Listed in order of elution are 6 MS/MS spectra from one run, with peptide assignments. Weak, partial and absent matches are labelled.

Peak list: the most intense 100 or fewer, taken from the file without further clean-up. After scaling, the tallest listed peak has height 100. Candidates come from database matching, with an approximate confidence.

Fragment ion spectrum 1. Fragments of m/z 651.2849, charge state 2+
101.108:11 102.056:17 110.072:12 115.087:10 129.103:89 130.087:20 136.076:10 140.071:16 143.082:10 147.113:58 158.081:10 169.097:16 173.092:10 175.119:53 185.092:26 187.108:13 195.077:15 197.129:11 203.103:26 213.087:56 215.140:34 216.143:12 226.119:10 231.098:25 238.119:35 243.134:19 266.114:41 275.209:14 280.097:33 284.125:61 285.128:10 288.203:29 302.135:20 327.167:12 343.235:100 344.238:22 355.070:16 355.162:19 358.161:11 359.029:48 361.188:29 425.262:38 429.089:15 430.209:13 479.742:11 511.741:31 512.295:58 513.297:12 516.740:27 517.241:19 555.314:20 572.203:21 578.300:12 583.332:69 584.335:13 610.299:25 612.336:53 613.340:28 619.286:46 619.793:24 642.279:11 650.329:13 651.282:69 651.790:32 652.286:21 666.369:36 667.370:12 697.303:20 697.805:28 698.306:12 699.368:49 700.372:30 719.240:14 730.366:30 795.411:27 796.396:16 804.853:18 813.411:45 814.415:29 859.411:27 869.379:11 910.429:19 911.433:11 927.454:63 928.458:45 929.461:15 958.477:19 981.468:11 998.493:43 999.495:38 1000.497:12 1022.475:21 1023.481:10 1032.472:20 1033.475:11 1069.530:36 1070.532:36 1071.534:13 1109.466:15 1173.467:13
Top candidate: KC[+47.9847]YEM[+15.9949]ASHLR (confidence 0.90)
Theoretical neutral mass: 1300.5540 Da
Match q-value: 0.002
Measured neutral mass: 1300.555 Da
Peak annotations: 101.108 is a1, 102.056 is imm(E), 110.072 is imm(H), 136.076 is imm(Y), 175.119 is y1, 280.097 is b2, 288.203 is y2, 425.262 is y3, 430.209 is y7++, 479.742 is y8-CH4SO++, 511.741 is y8++, 512.295 is y4, 513.297 is y4 M+1, 572.203 is b4, 583.332 is y5, 584.335 is y5 M+1, 619.286 is precursor-CH4SO++, 619.793 is precursor-CH4SO++ M+1, 642.279 is precursor-H2O++, 651.282 is precursor++, 666.369 is y6-CH4SO, 667.370 is y6-CH4SO M+1, 719.240 is b5, 730.366 is y6, 795.411 is y7-CH4SO, 859.411 is y7, 958.477 is y8-CH4SO, 1022.475 is y8, 1023.481 is y8 M+1, 1109.466 is y9-CH4SO, 1173.467 is y9

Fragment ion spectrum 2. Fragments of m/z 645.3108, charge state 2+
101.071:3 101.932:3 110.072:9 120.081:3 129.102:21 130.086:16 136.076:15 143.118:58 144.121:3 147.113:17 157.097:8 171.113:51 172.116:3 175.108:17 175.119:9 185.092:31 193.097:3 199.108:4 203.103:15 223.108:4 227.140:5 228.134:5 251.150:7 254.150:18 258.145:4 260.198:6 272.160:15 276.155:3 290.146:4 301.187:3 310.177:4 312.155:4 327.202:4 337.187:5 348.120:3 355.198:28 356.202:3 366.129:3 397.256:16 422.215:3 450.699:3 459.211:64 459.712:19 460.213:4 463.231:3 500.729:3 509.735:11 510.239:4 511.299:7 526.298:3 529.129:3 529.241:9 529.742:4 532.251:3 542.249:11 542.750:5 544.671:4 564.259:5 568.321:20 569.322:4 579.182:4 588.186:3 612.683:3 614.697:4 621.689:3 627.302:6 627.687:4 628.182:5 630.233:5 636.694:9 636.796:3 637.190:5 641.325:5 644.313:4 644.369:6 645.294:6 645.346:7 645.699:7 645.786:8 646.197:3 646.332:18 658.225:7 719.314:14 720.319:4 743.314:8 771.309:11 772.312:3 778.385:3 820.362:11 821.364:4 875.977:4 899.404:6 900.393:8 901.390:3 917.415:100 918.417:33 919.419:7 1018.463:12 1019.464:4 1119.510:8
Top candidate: AVTTPTC[+47.9847]GNHIK (confidence 0.90)
Theoretical neutral mass: 1288.6082 Da
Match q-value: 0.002
Measured neutral mass: 1288.607 Da
Peak annotations: 110.072 is imm(H), 129.102 is y1-H2O, 130.086 is y1-NH3, 143.118 is a2, 144.121 is a2 M+1, 147.113 is y1, 171.113 is b2, 172.116 is b2 M+1, 175.108 is TT-CO internal, 185.092 is TT-H2O internal, 199.108 is TP internal, 203.103 is TT internal, 251.150 is HI internal, 254.150 is b3-H2O, 260.198 is y2, 272.160 is b3, 355.198 is b4-H2O, 356.202 is b4-H2O M+1, 397.256 is y3, 422.215 is GNHI internal, 450.699 is y8-NH3++, 459.211 is y8++, 459.712 is y8++ M+1, 460.213 is y8++ M+2, 500.729 is y9-H2O++, 509.735 is y9++, 510.239 is y9++ M+1, 511.299 is y4, 568.321 is y5, 569.322 is y5 M+1, 636.796 is precursor-NH3++, 658.225 is PTC[+47.9847]GNH internal, 719.314 is y6, 720.319 is y6 M+1, 820.362 is y7, 821.364 is y7 M+1, 899.404 is y8-H2O, 900.393 is y8-NH3, 901.390 is y8-NH3 M+1, 917.415 is y8, 918.417 is y8 M+1, 919.419 is y8 M+2, 1018.463 is y9, 1019.464 is y9 M+1, 1119.510 is y10

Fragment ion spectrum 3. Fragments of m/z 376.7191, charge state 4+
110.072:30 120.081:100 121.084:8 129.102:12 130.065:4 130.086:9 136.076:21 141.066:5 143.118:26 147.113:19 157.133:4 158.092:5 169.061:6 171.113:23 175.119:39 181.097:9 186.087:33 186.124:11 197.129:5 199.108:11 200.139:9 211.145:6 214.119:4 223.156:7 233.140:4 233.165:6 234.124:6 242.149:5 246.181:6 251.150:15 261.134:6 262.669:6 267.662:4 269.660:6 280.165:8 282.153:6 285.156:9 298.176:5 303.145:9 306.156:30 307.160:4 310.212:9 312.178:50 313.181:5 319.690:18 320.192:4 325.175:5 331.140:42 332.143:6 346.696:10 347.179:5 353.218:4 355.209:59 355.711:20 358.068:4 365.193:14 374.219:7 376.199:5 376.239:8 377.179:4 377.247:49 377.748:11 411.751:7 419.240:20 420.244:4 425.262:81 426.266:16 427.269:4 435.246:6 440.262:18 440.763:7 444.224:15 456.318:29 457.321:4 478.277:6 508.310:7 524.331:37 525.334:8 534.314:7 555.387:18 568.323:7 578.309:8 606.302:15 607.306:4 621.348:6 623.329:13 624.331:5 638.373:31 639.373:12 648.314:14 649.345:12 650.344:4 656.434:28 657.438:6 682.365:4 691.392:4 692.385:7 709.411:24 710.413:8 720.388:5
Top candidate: NIHIFGLANVLHR (confidence 0.99)
Theoretical neutral mass: 1502.8470 Da
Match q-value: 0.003
Measured neutral mass: 1502.847 Da
Peak annotations: 110.072 is imm(H), 120.081 is imm(F), 121.084 is imm(F) M+1, 143.118 is GL-CO internal, 158.092 is y1-NH3, 171.113 is GL internal, 175.119 is y1, 186.087 is AN internal, 186.124 is NV-CO internal, 200.139 is a2, 214.119 is NV internal, 223.156 is IH-CO internal, 242.149 is GLA internal, 251.150 is IH internal, 262.669 is y4++, 285.156 is ANV internal, 312.178 is y2, 313.181 is y2 M+1, 319.690 is y5++, 320.192 is y5++ M+1, 346.696 is y6-NH3++, 347.179 is b3-H2O, 355.209 is y6++, 355.711 is y6++ M+1, 365.193 is b3, 411.751 is y7++, 425.262 is y3, 426.266 is y3 M+1, 427.269 is y3 M+2, 440.262 is y8++, 440.763 is y8++ M+1, 478.277 is b4, 524.331 is y4, 525.334 is y4 M+1, 621.348 is y5-NH3, 638.373 is y5, 639.373 is y5 M+1, 682.365 is b6, 692.385 is y6-NH3, 709.411 is y6, 710.413 is y6 M+1

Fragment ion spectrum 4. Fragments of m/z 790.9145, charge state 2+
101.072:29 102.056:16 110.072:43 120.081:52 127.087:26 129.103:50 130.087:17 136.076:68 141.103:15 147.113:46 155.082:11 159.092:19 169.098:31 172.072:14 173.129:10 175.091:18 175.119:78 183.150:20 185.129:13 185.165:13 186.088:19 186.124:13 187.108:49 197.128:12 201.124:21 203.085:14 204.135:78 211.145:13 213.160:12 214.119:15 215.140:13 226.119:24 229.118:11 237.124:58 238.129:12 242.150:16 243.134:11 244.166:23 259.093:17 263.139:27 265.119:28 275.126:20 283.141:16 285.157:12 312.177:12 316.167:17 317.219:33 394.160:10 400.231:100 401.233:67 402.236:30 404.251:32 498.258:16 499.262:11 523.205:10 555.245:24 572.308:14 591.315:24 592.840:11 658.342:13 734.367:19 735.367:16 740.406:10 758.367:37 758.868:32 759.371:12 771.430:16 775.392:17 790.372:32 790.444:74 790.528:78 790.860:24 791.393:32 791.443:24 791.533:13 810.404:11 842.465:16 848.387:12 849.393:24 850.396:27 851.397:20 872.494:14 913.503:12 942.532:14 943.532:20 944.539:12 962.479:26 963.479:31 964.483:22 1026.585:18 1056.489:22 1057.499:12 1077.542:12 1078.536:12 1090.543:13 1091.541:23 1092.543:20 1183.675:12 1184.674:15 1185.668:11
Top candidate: HHGLNVLAALC[+47.9847]SIGK (confidence 0.90)
Theoretical neutral mass: 1579.8141 Da
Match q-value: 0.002
Measured neutral mass: 1579.814 Da
Peak annotations: 110.072 is imm(H), 129.103 is y1-H2O, 130.087 is y1-NH3, 147.113 is y1, 186.124 is y2-H2O, 187.108 is y2-NH3, 204.135 is y2, 275.126 is b2, 285.157 is GLN internal, 317.219 is y3, 404.251 is y4, 555.245 is y5, 658.342 is b6, 771.430 is b7, 810.404 is y8, 842.465 is b8, 913.503 is b9, 1026.585 is b10

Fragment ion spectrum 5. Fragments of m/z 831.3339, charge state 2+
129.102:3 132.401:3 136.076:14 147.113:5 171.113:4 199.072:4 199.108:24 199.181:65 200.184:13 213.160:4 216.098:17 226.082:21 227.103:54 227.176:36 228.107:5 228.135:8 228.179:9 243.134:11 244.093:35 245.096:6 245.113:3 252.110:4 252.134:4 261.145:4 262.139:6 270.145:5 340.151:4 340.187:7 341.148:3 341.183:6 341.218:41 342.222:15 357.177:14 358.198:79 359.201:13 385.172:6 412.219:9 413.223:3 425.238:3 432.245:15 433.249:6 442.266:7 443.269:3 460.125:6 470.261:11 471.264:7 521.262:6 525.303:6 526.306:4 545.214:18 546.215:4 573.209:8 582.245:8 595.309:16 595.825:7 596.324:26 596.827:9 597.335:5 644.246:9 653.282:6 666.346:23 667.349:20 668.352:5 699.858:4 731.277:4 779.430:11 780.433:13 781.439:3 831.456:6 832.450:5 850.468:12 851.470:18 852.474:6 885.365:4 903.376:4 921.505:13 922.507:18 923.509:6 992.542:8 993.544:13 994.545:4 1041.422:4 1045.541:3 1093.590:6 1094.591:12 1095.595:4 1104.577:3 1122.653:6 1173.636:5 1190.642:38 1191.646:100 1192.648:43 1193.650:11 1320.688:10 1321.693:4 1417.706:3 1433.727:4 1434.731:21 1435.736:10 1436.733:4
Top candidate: NHC[+47.9847]GIASYC[+57.0215]SYPEI (confidence 0.40); alternatively another sequence or form (confidence 0.60)
Measured neutral mass: 1660.653 Da
Peak annotations: 136.076 is imm(Y), 243.134 is y2-H2O, 252.110 is b2, 261.145 is y2, 340.187 is y3-H2O, 358.198 is y3, 359.201 is y3 M+1, 460.125 is b4, 521.262 is y4, 545.214 is a5, 546.215 is a5 M+1, 573.209 is b5, 644.246 is b6, 731.277 is b7

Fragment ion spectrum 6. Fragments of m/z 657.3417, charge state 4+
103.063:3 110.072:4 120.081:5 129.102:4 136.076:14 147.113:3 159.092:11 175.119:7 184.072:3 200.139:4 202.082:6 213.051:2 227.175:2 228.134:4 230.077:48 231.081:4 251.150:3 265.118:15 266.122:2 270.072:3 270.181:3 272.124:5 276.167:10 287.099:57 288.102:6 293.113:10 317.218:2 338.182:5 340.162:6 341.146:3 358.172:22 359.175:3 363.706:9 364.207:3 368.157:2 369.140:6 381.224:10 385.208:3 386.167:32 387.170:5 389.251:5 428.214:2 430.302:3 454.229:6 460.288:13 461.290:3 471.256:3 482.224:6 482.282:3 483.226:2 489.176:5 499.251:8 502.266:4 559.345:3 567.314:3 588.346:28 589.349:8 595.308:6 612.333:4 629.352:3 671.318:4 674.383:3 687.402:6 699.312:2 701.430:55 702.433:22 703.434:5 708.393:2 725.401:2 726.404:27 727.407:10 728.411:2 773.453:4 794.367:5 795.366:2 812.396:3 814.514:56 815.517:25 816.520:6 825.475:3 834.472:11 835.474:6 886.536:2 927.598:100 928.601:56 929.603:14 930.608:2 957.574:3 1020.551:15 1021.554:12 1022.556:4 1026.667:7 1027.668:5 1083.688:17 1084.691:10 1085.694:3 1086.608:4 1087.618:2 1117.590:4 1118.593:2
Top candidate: HISC[+47.9847]PLLILHAEDDPVVPFHLGR (confidence 0.30); alternatively another sequence or form (confidence 0.70)
Measured neutral mass: 2625.338 Da
Peak annotations: 110.072 is imm(H), 120.081 is imm(F), 175.119 is y1, 251.150 is b2, 338.182 is b3, 363.706 is y6++, 364.207 is y6++ M+1, 482.282 is y4, 489.176 is b4, 629.352 is y5, 671.318 is a6, 699.312 is b6, 726.404 is y6, 727.407 is y6 M+1, 728.411 is y6 M+2, 812.396 is b7, 825.475 is y7, 1020.551 is b9-H2O, 1021.554 is b9-H2O M+1, 1022.556 is b9-H2O M+2

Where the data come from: The sample originates from Mus musculus. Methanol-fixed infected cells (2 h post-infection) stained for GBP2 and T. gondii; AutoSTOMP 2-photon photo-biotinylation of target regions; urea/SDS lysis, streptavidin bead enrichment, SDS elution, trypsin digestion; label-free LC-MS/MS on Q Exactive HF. The sample: strain: T. gondii ME49 expressing GFP and luciferase; material: bone marrow-derived dendritic cells; treatment: Toxoplasma gondii infection; time: 2 h post-infection. Protease used: trypsin. Fragment spectra were generated by HCD and measured on Q Exactive HF.